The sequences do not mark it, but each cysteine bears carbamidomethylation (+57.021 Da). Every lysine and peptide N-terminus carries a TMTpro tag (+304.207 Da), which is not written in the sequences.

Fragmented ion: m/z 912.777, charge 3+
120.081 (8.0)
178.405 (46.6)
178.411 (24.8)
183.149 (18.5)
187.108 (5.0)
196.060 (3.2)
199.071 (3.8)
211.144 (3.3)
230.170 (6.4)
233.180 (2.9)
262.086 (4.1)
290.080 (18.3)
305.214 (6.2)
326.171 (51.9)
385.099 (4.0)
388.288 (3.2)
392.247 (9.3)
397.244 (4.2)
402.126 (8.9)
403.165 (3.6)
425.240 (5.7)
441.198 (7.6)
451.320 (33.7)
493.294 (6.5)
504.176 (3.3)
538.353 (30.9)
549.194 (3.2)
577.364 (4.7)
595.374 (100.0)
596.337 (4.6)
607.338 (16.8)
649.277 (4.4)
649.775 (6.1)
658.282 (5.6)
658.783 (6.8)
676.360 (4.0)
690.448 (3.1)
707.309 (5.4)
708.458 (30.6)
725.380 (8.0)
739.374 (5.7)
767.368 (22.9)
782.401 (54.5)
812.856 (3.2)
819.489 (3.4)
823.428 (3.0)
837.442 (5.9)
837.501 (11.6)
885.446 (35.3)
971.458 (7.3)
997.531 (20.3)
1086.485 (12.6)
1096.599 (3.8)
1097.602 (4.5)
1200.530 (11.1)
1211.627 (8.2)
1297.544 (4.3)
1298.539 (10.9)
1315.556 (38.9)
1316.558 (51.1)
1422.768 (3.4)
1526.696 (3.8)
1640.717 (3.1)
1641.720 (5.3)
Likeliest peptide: STNCFGDNDPIDVCEIGSK (very high, 99%)
Elemental formula: C102[13C]14H184N26[15N]4O41S2
Cleavages seen: 16 of 18
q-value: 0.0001
Order not fixed by the main ion series: F5-G6, P10-I11
Ions assigned:
| m/z | ion |
|---|---|
| 120.081 | immonium F |
| 183.149 | PI-CO internal |
| 211.144 | PI internal |
| 262.086 | CE-CO internal |
| 290.080 | CE internal |
| 305.214 | intact tag |
| 326.171 | DPI internal |
| 392.247 | b1 |
| 402.126 | GDND internal |
| 403.165 | CEI internal |
| 425.240 | PIDV internal |
| 441.198 | DPID internal |
| 451.320 | y1 |
| 493.294 | b2 |
| 504.176 | DVCE internal |
| 538.353 | y2 |
| 577.364 | y3-H2O |
| 595.374 | y3 |
| 607.338 | b3 |
| 690.448 | y4-H2O |
| 708.458 | y4 |
| 739.374 | a4 |
| 767.368 | b4 |
| 819.489 | y5-H2O |
| 837.501 | y5 |
| 971.458 | b6 |
| 997.531 | y6 |
| 1086.485 | b7 |
| 1096.599 | y7 |
| 1097.602 | y7 13C |
| 1200.530 | b8 |
| 1211.627 | y8 |
| 1297.544 | b9-H2O |
| 1298.539 | b9-NH3 |
| 1315.556 | b9 |
| 1316.558 | b9 13C |
| 1640.717 | b12 |
| 1641.720 | b12 13C |

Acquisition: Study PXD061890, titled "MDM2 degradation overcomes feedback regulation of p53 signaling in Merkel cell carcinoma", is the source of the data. The sample was sourced from Homo sapiens. The peptides come from proteins digested with trypsin. Spectra were recorded on Orbitrap Fusion Lumos using HCD fragmentation.